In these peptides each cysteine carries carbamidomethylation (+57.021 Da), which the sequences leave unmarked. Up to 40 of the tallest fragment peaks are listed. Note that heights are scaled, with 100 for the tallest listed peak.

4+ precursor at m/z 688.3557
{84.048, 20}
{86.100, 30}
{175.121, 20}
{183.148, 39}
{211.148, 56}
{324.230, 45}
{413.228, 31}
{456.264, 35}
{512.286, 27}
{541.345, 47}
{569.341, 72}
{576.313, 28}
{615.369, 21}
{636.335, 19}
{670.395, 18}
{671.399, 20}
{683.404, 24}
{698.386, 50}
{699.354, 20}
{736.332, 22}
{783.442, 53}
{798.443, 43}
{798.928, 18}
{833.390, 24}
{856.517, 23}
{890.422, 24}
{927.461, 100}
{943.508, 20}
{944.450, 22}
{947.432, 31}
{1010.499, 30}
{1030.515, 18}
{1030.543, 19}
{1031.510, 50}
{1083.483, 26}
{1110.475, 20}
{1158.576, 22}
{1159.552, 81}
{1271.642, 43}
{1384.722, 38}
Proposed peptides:
1. RLEGIENDTQPILLQSCTGLVTHR | 99%
Elemental formula: C116H196N36O39S | Calculated mass: 2749.4181 Da | Error: -8.9 ppm | Explained intensity: 52% | Bond coverage: 12 of 23 | Source protein: Supervillin (SVIL, O95425) | Residues: 10-33 | Neutral mass: 2749.394 Da | Order not fixed by the main ion series: R1-G4, N7-D8, T9-I12, S16-C17, T18-L20, T22-H23
Assigned peaks:
86.10 → Imm-L/I
175.12 → y1
324.23 → int PIL
413.23 → y3
456.26 → b4
512.29 → y4
541.35 → a5
569.34 → b5
636.34 → y11++
670.40 → a6
698.39 → b6
783.44 → y7
927.46 → b8
1010.50 → b9-H2O
1030.52 → y9
1158.58 → y10
1271.64 → y11
1384.72 → y12

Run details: Taxon: Homo sapiens. Protein digestion was performed with trypsin. Tandem mass spectra were obtained on TripleTOF 5600.